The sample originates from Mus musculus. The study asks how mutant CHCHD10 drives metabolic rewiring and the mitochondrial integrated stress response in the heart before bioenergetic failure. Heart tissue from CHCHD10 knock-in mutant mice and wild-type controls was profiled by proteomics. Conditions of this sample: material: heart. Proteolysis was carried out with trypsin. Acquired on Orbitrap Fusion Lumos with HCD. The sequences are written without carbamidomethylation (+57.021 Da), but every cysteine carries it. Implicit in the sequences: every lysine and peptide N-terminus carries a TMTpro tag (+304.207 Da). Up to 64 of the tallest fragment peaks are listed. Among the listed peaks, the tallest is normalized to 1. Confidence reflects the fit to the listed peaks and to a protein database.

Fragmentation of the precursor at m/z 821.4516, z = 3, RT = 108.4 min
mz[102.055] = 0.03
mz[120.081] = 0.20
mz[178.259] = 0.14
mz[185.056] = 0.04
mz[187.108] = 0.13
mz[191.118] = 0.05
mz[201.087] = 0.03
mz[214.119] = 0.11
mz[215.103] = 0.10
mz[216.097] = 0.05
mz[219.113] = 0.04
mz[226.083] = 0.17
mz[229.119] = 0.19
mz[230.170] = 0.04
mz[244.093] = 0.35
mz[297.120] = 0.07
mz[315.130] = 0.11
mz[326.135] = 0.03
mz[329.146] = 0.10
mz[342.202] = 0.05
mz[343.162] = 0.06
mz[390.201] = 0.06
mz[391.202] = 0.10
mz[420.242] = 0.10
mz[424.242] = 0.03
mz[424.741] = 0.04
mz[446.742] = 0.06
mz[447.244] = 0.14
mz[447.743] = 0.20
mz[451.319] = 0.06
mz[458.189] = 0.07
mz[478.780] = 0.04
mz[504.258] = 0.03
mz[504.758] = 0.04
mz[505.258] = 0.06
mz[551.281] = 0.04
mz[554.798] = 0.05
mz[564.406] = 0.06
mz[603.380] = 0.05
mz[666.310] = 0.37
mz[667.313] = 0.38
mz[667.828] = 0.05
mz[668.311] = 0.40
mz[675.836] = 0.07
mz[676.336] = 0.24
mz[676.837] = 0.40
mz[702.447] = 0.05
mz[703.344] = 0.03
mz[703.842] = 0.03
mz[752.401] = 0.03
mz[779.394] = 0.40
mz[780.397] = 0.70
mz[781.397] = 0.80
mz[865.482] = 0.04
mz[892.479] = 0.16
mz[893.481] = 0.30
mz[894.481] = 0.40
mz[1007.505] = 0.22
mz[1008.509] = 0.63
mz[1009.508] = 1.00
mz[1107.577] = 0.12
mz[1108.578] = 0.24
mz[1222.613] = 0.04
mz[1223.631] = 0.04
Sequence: NAIVNCAEMVTYDIIK (confidence 0.50)
Neutral mass: 2461.333 Da
Fragment annotation:
mz[102.055] = 0.03 imm. E
mz[120.081] = 0.20 ?
mz[178.259] = 0.14 ?
mz[185.056] = 0.04 ?
mz[187.108] = 0.13 ?
mz[191.118] = 0.05 ?
mz[201.087] = 0.03 ?
mz[214.119] = 0.11 ?
mz[215.103] = 0.10 ?
mz[216.097] = 0.05 ?
mz[219.113] = 0.04 ?
mz[226.083] = 0.17 ?
mz[229.119] = 0.19 ?
mz[230.170] = 0.04 ?
mz[244.093] = 0.35 ?
mz[297.120] = 0.07 ?
mz[315.130] = 0.11 ?
mz[326.135] = 0.03 ?
mz[329.146] = 0.10 ?
mz[342.202] = 0.05 ?
mz[343.162] = 0.06 ?
mz[390.201] = 0.06 ?
mz[391.202] = 0.10 ?
mz[420.242] = 0.10 ?
mz[424.242] = 0.03 ?
mz[424.741] = 0.04 ?
mz[446.742] = 0.06 ?
mz[447.244] = 0.14 ?
mz[447.743] = 0.20 ?
mz[451.319] = 0.06 y1+
mz[458.189] = 0.07 ?
mz[478.780] = 0.04 ?
mz[504.258] = 0.03 ?
mz[504.758] = 0.04 ?
mz[505.258] = 0.06 ?
mz[551.281] = 0.04 ?
mz[554.798] = 0.05 ?
mz[564.406] = 0.06 y2+
mz[603.380] = 0.05 b3+
mz[666.310] = 0.37 ?
mz[667.313] = 0.38 ?
mz[667.828] = 0.05 ?
mz[668.311] = 0.40 ?
mz[675.836] = 0.07 ?
mz[676.336] = 0.24 ?
mz[676.837] = 0.40 ?
mz[702.447] = 0.05 b4+
mz[703.344] = 0.03 ?
mz[703.842] = 0.03 ?
mz[752.401] = 0.03 ?
mz[779.394] = 0.40 ?
mz[780.397] = 0.70 ?
mz[781.397] = 0.80 ?
mz[865.482] = 0.04 ?
mz[892.479] = 0.16 ?
mz[893.481] = 0.30 ?
mz[894.481] = 0.40 ?
mz[1007.505] = 0.22 ?
mz[1008.509] = 0.63 ?
mz[1009.508] = 1.00 ?
mz[1107.577] = 0.12 ?
mz[1108.578] = 0.24 ?
mz[1222.613] = 0.04 ?
mz[1223.631] = 0.04 ?